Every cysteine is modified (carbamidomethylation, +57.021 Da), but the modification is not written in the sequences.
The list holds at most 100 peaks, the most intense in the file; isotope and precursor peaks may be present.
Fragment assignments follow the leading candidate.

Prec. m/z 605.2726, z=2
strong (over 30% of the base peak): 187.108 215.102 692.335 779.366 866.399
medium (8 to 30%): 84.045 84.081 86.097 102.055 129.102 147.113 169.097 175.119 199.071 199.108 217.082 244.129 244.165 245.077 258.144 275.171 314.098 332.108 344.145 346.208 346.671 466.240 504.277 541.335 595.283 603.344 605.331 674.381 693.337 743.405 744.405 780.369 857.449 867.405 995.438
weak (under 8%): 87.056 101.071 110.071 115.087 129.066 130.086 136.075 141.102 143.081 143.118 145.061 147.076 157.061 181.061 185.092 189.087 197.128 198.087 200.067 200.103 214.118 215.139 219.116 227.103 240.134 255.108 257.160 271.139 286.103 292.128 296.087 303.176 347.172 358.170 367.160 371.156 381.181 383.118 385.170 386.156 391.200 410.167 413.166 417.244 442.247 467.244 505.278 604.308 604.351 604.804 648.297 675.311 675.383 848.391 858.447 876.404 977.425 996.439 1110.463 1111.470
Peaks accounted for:
m/z 175.119: y1
m/z 303.176: y2
m/z 466.240: y3
m/z 595.283: y4
m/z 692.335: y5
m/z 346.671: y5²⁺
m/z 779.366: y6
m/z 866.399: y7
m/z 995.438: y8
m/z 1110.463: y9
m/z 215.102: b2
m/z 344.145: b3
m/z 675.311: y5-NH3
m/z 381.181: y6-H2O²⁺
m/z 848.391: y7-H2O
m/z 977.425: y8-H2O
m/z 413.166: b4-H2O
m/z 187.108: a2
m/z 185.092: SP internal
m/z 189.087: ES-CO internal
m/z 199.071: ES-H2O internal
m/z 199.108: PE-CO internal
m/z 217.082: ES internal
m/z 227.103: PE internal
m/z 245.077: DE internal
m/z 292.128: YQ internal
m/z 314.098: DES-H2O internal
m/z 332.108: DES internal
m/z 84.045: E-H2O immonium
m/z 101.071: Q immonium
m/z 102.055: E immonium
m/z 136.075: Y immonium
m/z 347.172: y5²⁺ M+1
m/z 467.244: y3 M+1
m/z 693.337: y5 M+1
m/z 780.369: y6 M+1
m/z 867.405: y7 M+1
m/z 996.439: y8 M+1
m/z 1111.470: y9 M+1
Leading candidate: VDESSPEYQR
Conf.: high
Mods: none
Elemental formula: C50H76N14O21
Share of listed intensity explained: 56%
Bonds covered: 9 of 9
Observed mass: 1208.531 Da

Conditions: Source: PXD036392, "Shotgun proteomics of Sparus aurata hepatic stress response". The sample analysed here came from Sparus aurata. The sample: material: liver; trial: net handling; time: 45 days. Enzyme used for proteolysis: trypsin. Instrument | Q Exactive.